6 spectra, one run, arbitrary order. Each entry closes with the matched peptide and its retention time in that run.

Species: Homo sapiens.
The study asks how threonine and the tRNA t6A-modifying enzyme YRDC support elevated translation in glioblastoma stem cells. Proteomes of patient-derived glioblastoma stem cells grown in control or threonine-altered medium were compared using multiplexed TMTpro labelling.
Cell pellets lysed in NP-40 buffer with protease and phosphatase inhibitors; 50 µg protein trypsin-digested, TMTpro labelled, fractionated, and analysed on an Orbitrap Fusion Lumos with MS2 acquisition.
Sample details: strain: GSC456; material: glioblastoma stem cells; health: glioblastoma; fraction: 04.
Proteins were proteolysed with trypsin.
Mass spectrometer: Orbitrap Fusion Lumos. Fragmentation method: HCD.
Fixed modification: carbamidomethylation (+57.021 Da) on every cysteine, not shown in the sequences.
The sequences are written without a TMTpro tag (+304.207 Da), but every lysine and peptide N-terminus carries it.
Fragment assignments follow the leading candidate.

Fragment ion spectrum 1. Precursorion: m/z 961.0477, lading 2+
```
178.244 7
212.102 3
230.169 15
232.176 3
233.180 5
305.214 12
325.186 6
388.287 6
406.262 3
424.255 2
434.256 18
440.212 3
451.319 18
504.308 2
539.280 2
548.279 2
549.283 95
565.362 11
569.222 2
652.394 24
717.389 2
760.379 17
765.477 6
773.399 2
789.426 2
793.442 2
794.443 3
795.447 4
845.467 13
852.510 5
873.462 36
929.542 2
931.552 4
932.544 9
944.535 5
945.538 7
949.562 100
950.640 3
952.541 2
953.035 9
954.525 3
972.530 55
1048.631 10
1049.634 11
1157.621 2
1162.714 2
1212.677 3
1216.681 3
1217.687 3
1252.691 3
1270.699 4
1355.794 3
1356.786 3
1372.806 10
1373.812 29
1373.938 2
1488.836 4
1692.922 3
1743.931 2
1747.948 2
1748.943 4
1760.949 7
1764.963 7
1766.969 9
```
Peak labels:
451.319,y1 +K
565.362,y2 +N
652.394,y3 +S
765.477,y4 +I
852.510,y5 +S
949.562,y6 +P
1048.631,y7 +V
1372.806,y10 +PNL
434.256,b1 +E
549.283,b2 +D
760.379,b4 +PN
873.462,b5 +L
972.530,b6 +V
931.552,y6-18
1355.794,y10-17
954.525,b6-18
406.262,a1
845.467,a5
944.535,a6
952.541,precursor-17^2+
212.102,internal PN
325.186,internal PNL
424.255,internal PNLV
440.212,internal DPNL
305.214,intact tag
1049.634,y7 13C
1356.786,y10-17 13C
Top candidate: EDPNLVPSISNK, secure, 99%
Recorded at 82.4 min

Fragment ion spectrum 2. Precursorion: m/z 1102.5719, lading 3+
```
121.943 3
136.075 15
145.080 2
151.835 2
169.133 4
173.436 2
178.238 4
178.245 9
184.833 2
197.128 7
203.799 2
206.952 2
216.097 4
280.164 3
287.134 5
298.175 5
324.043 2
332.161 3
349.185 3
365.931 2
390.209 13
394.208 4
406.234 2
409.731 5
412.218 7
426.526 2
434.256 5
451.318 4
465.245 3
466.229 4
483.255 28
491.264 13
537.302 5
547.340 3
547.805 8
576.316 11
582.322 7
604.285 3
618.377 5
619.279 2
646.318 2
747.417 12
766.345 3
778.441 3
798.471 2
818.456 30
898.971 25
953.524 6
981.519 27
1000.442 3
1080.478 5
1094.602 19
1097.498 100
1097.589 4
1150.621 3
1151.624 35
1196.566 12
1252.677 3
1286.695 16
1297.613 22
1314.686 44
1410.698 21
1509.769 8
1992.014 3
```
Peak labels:
390.209,y3 +SQR
619.279,y5 +ND
766.345,y6 +F
1000.442,y8 +AY
1097.498,y9 +P
1196.566,y10 +V
1297.613,y11 +T
1410.698,y12 +I
1509.769,y13 +V
1992.014,y18
434.256,b1 +E
547.340,b2 +I
618.377,b3 +A
747.417,b4 +E
818.456,b5 +A
981.519,b6 +Y
1094.602,b7 +L
1151.624,b8 +G
1314.686,b9 +Y
1080.478,y9-17
953.524,a6
1286.695,a9
169.133,internal PV-28
197.128,internal PV
216.097,internal TN
280.164,internal PVT-18
287.134,internal TNA
298.175,internal PVT
332.161,internal PAY
412.218,internal PVTN
483.255,internal PVTNA
582.322,internal PVTNAV
136.075,Y immonium
Top candidate: EIAEAYLGYPVTNAVITVPAYFNDSQR, secure, 99%
Recorded at 131.4 min

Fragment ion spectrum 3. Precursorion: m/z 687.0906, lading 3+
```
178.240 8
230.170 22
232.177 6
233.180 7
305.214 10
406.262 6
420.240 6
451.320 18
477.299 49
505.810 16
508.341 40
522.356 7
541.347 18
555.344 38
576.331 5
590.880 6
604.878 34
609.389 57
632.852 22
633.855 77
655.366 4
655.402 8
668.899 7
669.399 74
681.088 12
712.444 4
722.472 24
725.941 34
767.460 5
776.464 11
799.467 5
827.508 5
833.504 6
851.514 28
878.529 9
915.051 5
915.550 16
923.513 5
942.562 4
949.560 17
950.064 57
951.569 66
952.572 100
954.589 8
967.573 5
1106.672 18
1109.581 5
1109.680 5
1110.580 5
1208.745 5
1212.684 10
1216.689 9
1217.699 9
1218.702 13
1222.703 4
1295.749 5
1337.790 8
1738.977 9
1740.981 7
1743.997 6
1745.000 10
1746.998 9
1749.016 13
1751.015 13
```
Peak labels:
451.320,y1 +K
508.341,y2 +G
609.389,y3 +T
722.472,y4 +I
851.514,y5 +E
1106.672,y8 +GVV
827.508,y10^2+ +KD
406.262,b1 +T
477.299,b3^2+ +KD
505.810,b4^2+ +G
1109.680,b5 +V
555.344,b5^2+
1208.745,b6 +V
604.878,b6^2+
1337.790,b7 +E
669.399,b7^2+
725.941,b8^2+ +I
776.464,b9^2+ +T
833.504,y5-18
767.460,b9-18^2+
681.088,precursor-18^3+
305.214,intact tag
Top candidate: TKDGVVEITGK, secure, 99%
Recorded at 68.6 min

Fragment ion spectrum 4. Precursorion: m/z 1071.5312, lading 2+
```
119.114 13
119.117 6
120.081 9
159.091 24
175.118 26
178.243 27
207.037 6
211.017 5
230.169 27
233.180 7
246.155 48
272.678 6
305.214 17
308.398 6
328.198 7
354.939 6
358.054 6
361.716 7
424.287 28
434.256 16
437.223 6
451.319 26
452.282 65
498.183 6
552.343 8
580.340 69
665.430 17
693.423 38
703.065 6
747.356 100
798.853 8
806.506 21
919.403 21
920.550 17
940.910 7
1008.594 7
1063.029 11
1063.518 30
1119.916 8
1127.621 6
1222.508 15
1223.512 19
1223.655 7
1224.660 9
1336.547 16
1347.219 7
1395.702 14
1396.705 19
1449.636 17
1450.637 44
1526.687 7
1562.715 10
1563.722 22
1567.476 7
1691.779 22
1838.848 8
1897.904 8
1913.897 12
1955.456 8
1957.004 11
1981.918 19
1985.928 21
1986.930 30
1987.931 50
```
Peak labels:
175.118,y1 +R
246.155,y2 +A
747.356,y5 +WWE
919.403,y7 +GD
1222.508,y10 +SSE
1336.547,y11 +N
1449.636,y12 +L
1562.715,y13 +I
452.282,b1 +F
580.340,b2 +Q
693.423,b3 +I
806.506,b4 +L
920.550,b5 +N
1223.655,b8 +SSE
1395.702,b10 +GD
424.287,a1
552.343,a2
665.430,a3
120.081,F immonium
159.091,W immonium
305.214,intact tag
1223.512,y10 13C
1224.660,b8 13C
1396.705,b10 13C
Top candidate: FQILNSSEGDWWEAR, secure, 99%
Recorded at 119.9 min

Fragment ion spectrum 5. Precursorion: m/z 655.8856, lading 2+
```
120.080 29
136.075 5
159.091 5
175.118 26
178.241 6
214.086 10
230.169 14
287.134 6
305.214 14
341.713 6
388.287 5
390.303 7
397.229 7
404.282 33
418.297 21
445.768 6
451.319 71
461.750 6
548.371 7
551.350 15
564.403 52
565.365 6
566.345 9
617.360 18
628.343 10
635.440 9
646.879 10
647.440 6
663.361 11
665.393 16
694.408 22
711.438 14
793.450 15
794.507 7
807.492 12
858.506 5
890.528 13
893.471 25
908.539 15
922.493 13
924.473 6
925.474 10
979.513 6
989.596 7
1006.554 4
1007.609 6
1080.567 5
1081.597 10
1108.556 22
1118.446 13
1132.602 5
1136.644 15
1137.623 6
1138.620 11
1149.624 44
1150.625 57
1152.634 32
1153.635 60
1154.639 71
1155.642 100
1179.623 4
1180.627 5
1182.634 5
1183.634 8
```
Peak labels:
175.118,y1 +R
617.360,y5
893.471,y7 +FE
418.297,b1 +L
565.365,b2 +F
694.408,b3 +E
807.492,b4 +L
908.539,b5 +T
1007.609,b6 +V
1136.644,b7 +E
287.134,y2-17
890.528,b5-18
989.596,b6-18
390.303,a1
646.879,precursor-18^2+
120.080,F immonium
305.214,intact tag
Top candidate: LFELTVER, secure, 99%
Recorded at 96.9 min

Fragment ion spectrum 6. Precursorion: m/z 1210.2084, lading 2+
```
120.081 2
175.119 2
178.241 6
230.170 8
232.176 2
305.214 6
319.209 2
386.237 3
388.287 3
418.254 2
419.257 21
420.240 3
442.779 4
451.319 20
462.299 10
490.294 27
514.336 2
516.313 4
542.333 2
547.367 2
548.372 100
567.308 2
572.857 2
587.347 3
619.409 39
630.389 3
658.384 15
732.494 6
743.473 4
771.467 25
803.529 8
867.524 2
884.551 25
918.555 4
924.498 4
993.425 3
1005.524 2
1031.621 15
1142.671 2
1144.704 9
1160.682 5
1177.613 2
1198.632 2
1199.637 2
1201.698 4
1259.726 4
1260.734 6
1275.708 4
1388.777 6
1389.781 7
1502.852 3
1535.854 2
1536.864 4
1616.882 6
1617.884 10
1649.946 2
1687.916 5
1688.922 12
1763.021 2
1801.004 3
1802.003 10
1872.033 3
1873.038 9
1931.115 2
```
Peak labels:
451.319,y1 +K
548.372,y2 +P
619.409,y3 +A
732.494,y4 +I
803.529,y5 +A
918.555,y6 +D
1160.682,y8 +EL
1275.708,y9 +D
1535.854,y11 +FI
419.257,b1 +N
490.294,b2 +A
587.347,b3 +P
658.384,b4 +A
771.467,b5 +I
884.551,b6 +I
1031.621,b7 +F
1144.704,b8 +I
1259.726,b9 +D
1388.777,b10 +E
1616.882,b12 +LD
1687.916,b13 +A
1801.004,b14 +I
1872.033,b15 +A
1142.671,y8-18
867.524,b6-17
462.299,a2
630.389,a4
743.473,a5
1201.698,precursor-17^2+
542.333,internal PAIIF
120.081,F immonium
305.214,intact tag
1260.734,b9 13C
1389.781,b10 13C
1617.884,b12 13C
Top candidate: NAPAIIFIDELDAIAPK, secure, 99%
Recorded at 132.2 min